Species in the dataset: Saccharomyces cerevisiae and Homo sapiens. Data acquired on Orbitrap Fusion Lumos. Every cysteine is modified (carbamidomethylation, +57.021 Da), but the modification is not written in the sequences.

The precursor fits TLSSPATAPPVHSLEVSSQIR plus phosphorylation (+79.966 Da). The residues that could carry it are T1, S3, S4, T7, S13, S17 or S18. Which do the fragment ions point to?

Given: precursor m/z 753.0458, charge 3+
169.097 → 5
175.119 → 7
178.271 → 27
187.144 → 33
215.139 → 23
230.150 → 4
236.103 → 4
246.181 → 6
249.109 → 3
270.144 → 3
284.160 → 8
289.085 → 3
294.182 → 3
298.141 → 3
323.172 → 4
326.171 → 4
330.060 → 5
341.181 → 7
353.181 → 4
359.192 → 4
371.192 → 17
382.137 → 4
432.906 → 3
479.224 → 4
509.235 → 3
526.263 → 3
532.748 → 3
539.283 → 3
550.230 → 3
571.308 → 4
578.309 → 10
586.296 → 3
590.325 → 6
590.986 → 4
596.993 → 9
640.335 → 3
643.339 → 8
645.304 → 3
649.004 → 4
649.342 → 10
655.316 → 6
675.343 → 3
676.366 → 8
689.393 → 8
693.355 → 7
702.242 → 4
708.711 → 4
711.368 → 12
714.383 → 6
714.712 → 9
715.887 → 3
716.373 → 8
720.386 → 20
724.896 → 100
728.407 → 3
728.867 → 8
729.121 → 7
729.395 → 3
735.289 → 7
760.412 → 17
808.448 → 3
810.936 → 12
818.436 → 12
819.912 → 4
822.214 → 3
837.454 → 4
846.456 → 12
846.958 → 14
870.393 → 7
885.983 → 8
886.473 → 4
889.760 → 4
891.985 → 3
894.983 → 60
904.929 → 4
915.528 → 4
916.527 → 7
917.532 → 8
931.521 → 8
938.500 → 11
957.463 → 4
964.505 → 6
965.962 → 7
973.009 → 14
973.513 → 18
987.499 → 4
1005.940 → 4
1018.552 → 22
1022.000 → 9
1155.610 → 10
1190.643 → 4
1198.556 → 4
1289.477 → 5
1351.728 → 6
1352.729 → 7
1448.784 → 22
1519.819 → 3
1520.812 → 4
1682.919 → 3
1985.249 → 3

S3 fits b3 at 382.137 and y18^2 at 938.500; the alternative, S4, fails to. The site that agrees with b2 at 215.139 and y19^2 at 1022.000 is S3 and not T1. The ion evidence from y15^2 at 810.936, y16^2 at 846.456 and y17^2 at 894.983 matches a modified S3 and not a modification on T7. Site = S3; peptide = TLS(ph)SPATAPPVHSLEVSSQIR.

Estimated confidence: fairly high, 90%
Also possible: TLSS(ph)PATAPPVHSLEVSSQIR (very low, 5%)
Ion assignments for the first candidate: 175.119: y1; 590.325: y5; 689.393: y6; 818.436: y7; 931.521: y8; 1018.552: y9; 1155.610: y10; 578.309: y10^2; 1351.728: y12; 676.366: y12^2; 1448.784: y13; 724.896: y13^2; 1519.819: y14; 760.412: y14^2; 810.936: y15^2; 846.456: y16^2; 894.983: y17^2; 938.500: y18^2; 1022.000: y19^2; 215.139: b2; 382.137: b3; 715.887: y13-H2O^2; 837.454: y16-H2O^2; 885.983: y17-H2O^2; 886.473: y17-NH3^2; 973.009: y19-H3PO4^2; 284.160: b3-H3PO4; 371.192: b4-H3PO4; 539.283: b6-H3PO4; 640.335: b7-H3PO4; 711.368: b8-H3PO4; 571.308: b12-H3PO4^2; 187.144: a2; 720.386: parent-H3PO4^3; 169.097: internal PA; 270.144: internal PAT; 294.182: internal PPV; 341.181: internal PATA; 846.958: y16^2 M+1; 973.513: y19-H3PO4^2 M+1; 1352.729: y12 M+1; 1520.812: y14 M+1